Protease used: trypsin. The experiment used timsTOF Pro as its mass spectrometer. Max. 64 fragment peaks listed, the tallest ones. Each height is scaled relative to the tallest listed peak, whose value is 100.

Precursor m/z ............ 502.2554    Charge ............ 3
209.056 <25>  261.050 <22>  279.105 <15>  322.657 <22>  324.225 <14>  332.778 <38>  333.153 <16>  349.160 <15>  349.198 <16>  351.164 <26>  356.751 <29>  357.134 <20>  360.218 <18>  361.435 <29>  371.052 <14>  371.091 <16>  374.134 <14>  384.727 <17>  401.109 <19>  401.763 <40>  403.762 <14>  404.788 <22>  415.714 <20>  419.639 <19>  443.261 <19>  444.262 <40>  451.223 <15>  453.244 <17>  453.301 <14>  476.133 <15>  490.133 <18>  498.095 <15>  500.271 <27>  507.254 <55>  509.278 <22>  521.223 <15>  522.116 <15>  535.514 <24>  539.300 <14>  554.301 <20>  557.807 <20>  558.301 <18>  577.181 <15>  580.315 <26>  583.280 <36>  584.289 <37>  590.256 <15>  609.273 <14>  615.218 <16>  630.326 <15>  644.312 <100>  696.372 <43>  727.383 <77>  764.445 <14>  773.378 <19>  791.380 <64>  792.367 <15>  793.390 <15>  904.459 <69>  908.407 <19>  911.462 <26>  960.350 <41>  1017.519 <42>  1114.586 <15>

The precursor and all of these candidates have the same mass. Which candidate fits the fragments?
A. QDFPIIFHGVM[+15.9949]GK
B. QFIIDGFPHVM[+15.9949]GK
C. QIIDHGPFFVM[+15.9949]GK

Selected: A, QDFPIIFHGVM[+15.9949]GK. The counts of b and y ions that match are 9 for A, 1 for B and 1 for C.

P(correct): 0.99
Explained peaks: y6 2+ = 322.657; internal-PII = 324.225; y3-H2O = 333.153; y3 = 351.164; b3-NH3 = 374.134; y5 = 507.254; y9 2+ = 509.278; y10 2+ = 557.807; y6-CH4SO = 580.315; b5-H2O = 583.280; y6 = 644.312; b6-H2O = 696.372; y7-CH4SO = 727.383; y7 = 791.380; y8 = 904.459; y10 = 1114.586